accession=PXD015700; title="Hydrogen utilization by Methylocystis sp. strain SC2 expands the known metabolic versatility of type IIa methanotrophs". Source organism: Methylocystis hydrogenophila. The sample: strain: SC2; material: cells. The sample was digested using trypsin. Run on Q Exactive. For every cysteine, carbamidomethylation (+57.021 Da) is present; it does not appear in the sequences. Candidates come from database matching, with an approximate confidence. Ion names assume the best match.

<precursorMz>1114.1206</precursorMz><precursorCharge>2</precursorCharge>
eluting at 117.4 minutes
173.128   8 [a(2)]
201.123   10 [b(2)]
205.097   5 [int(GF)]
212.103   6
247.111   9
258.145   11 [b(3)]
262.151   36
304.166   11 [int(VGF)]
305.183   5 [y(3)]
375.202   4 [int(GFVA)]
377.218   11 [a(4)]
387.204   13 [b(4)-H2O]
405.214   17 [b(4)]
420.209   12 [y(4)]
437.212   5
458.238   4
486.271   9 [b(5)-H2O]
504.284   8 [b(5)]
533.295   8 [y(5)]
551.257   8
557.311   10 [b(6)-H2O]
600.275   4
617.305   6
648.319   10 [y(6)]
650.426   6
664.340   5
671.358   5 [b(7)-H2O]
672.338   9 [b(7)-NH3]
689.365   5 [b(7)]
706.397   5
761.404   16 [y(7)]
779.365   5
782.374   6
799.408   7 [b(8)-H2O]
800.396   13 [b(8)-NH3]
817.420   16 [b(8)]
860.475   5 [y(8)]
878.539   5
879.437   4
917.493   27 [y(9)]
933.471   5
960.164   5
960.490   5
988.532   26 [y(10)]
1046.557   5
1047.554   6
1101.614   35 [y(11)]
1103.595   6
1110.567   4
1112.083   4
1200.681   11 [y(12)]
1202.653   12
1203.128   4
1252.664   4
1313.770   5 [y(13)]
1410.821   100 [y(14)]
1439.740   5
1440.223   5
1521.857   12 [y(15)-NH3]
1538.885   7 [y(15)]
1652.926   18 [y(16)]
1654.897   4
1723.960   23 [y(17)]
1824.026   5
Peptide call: TVGFVANQPLVLAGVLDIDASK
Conf.: firm, 99%
Elemental formula: C101H167N25O31 | Calculated monoisotopic mass: 2226.2260 Da | Intensity explained: 72% | Backbone bonds with an ion: 18 of 21 | Order not shown by the fragments: T1-V2, A20-K22